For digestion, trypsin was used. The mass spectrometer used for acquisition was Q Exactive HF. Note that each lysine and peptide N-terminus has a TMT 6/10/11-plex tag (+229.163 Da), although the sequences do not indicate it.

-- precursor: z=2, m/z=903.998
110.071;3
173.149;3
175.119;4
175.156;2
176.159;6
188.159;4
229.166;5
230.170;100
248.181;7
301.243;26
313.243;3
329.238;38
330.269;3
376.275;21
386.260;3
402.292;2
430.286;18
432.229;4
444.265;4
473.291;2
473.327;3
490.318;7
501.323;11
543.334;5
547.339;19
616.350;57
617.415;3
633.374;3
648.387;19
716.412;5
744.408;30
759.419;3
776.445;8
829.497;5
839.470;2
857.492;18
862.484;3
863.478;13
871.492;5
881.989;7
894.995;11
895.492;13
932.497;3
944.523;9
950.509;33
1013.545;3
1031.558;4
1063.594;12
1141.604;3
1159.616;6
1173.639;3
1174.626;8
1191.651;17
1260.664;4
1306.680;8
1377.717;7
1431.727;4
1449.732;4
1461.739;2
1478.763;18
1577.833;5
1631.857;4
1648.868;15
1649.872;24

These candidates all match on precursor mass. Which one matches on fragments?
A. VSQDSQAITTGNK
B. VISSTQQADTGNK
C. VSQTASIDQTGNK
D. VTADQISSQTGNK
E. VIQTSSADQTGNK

Result: D, VTADQISSQTGNK. The b and y ions that match come to 9 for A, 9 for B, 12 for C, 23 for D and 11 for E.

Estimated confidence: very high
Labelled peaks: 230.170 [cleaved tag], 616.350 [b(4)], 329.238 [b(1)], 950.509 [y(7)], 744.408 [b(5)], 301.243 [a(1)], 376.275 [y(1)], 648.387 [y(4)], 547.339 [y(3)], 430.286 [b(2)], 1478.763 [y(12)], 857.492 [b(6)], 1191.651 [y(9)], 895.492 [precursor-NH3 2+], 863.478 [y(6)], 1063.594 [y(8)], 894.995 [precursor-H2O 2+], 501.323 [b(3)], 944.523 [b(7)], 1306.680 [y(10)], 776.445 [y(5)], 1174.626 [y(9)-NH3], 1377.717 [y(11)], 490.318 [y(2)], 1159.616 [b(9)], 716.412 [a(5)], 829.497 [a(6)], 1431.727 [b(12)], 1031.558 [b(8)], 1260.664 [b(10)], 1013.545 [b(8)-H2O], 473.327 [a(3)], 1141.604 [b(9)-H2O], 759.419 [y(5)-NH3], 932.497 [y(7)-H2O], 1173.639 [y(9)-H2O], 1461.739 [y(12)-NH3], 473.291 [y(2)-NH3], 402.292 [a(2)]